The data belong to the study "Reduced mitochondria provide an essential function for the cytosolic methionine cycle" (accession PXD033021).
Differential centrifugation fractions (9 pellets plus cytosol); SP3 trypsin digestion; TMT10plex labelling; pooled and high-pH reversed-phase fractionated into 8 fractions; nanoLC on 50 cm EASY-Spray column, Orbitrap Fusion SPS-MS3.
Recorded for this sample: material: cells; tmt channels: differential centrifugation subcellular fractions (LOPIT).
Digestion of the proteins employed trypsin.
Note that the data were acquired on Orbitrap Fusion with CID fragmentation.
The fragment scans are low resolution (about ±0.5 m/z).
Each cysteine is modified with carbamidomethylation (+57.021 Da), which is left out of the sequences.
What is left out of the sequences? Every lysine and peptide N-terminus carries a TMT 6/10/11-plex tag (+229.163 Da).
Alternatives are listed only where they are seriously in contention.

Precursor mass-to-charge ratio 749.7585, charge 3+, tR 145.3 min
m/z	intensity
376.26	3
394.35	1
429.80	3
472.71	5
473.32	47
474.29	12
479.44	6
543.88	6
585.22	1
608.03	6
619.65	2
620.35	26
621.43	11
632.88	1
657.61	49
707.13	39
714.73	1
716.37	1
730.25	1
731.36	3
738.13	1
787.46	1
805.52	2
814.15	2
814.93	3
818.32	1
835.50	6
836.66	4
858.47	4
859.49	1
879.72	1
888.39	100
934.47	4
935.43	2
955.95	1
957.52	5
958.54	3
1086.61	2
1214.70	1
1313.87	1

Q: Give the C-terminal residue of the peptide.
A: Lysine [K].

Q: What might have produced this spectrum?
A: VAANMAAVEQVVSQFPK
Confidence: 0.99
Next best: nothing close

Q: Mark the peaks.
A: 376.26 is y1, 429.80 is b7^2+, 473.32 is y2, 474.29 is y2 isotope, 479.44 is b8^2+, 543.88 is b9^2+, 608.03 is b10^2+, 620.35 is y3, 621.43 is y3 isotope, 657.61 is b11^2+, 707.13 is b12^2+, 716.37 is b5, 787.46 is b6, 814.93 is b14^2+, 835.50 is y5, 836.66 is y5 isotope, 858.47 is b7, 859.49 is b7 isotope, 888.39 is b15^2+, 934.47 is y6, 935.43 is y6 isotope, 957.52 is b8, 958.54 is b8 isotope, 1086.61 is b9, 1214.70 is b10

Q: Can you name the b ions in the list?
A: b5, b6, b7, b8, b9, b10, b11, b12, b14 and b15.

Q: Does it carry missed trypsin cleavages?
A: Count: 0.